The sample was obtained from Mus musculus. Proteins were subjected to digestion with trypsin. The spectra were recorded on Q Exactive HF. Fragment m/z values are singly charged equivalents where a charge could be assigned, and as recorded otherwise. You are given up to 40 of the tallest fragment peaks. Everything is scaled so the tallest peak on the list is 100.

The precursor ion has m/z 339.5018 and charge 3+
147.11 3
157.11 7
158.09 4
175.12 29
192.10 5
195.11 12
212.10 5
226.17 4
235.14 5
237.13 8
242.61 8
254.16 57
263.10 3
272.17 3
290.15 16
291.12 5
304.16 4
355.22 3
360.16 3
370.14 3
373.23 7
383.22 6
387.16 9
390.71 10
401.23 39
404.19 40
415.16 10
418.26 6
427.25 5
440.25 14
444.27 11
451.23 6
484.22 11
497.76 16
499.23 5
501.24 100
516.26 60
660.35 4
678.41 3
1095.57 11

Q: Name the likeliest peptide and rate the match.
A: RPFDPNDR [high]

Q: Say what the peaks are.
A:
  157.11 y1-H2O
  158.09 y1-NH3
  175.12 y1
  212.10 PN internal
  226.17 a2
  237.13 b2-NH3
  242.61 y4-NH3(2+)
  254.16 b2
  263.10 FD internal
  290.15 y2
  360.16 PFD internal
  373.23 a3
  383.22 b3-H2O
  387.16 y3-NH3
  401.23 b3
  404.19 y3
  484.22 y4-NH3
  499.23 b4-NH3
  501.24 y4
  516.26 b4